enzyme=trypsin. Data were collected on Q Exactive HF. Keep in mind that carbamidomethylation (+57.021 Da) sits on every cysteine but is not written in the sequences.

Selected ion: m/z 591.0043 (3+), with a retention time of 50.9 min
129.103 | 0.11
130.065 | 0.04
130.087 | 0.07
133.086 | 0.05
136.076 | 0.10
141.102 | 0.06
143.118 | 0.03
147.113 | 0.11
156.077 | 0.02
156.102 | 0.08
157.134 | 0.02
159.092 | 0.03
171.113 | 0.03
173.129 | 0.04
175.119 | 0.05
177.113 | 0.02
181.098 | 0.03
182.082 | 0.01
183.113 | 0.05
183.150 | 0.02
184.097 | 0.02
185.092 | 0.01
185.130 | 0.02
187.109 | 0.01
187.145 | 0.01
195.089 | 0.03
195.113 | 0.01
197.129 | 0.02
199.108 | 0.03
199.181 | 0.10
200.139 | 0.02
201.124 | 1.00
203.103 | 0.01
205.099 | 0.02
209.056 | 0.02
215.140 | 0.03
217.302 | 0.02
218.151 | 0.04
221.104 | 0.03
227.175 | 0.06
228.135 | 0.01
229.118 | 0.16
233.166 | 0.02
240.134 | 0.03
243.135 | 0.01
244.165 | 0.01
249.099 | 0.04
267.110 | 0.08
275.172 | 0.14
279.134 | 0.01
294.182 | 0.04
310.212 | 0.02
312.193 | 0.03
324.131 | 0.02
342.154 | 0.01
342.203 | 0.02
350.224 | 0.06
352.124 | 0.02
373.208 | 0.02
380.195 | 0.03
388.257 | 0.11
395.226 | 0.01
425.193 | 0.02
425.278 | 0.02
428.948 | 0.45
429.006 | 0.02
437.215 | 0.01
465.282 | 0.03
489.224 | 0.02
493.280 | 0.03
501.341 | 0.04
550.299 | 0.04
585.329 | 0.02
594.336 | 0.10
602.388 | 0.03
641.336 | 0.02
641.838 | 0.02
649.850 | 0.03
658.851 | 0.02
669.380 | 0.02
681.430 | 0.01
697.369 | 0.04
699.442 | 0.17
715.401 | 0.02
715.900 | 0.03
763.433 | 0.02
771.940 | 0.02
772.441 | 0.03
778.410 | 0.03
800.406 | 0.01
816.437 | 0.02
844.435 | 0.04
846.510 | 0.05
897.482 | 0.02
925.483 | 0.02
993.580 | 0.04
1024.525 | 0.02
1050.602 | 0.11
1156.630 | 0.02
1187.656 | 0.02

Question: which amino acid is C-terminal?
Lysine, K.

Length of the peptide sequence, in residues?
Residues: 16.

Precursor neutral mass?
1769.991 Da, from (m/z − 1.00728) × 3.

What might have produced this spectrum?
{"DIIIEHGFFPTIIGAK": "high, 99%"}

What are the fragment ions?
{"201.12": "a2", "699.44": "y7", "229.12": "b2", "275.17": "y3", "1050.60": "y10", "129.10": "y1-H2O", "147.11": "y1", "388.26": "y4", "594.34": "y11++", "199.18": "internal-II-CO", "267.11": "internal-EH", "130.09": "y1-NH3", "227.18": "internal-II", "350.22": "y7++", "846.51": "y8", "294.18": "internal-PTI-H2O", "249.10": "internal-EH-H2O", "993.58": "y9", "501.34": "y5", "218.15": "y2", "199.11": "internal-PT", "602.39": "y6", "171.11": "internal-IG", "772.44": "y14++ isotope", "312.19": "internal-PTI", "215.14": "internal-TI", "195.09": "internal-HG", "380.20": "internal-IEH", "143.12": "internal-IG-CO", "778.41": "b7", "649.85": "y12-H2O++", "181.10": "internal-PT-H2O", "493.28": "internal-IIEH", "715.90": "y13++ isotope", "197.13": "internal-TI-H2O", "200.14": "y2-H2O", "342.20": "b3", "324.13": "internal-EHG", "925.48": "b8", "658.85": "y12++", "763.43": "y14-NH3++", "771.94": "y14++", "585.33": "p-NH3+++", "425.28": "internal-PTII", "715.40": "y13++", "489.22": "internal-HGFF", "205.10": "internal-GF", "1187.66": "y11", "897.48": "a8", "681.43": "y7-H2O", "437.22": "internal-IEHG", "187.15": "internal-TI-CO", "243.14": "internal-IE"}

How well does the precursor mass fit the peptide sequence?
+11.0 ppm, based on a calculated m/z of 590.9978.

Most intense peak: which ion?
You are looking at a2 at m/z 201.124, which corresponds to the first 2 residues (DI), charge 1+, minus CO.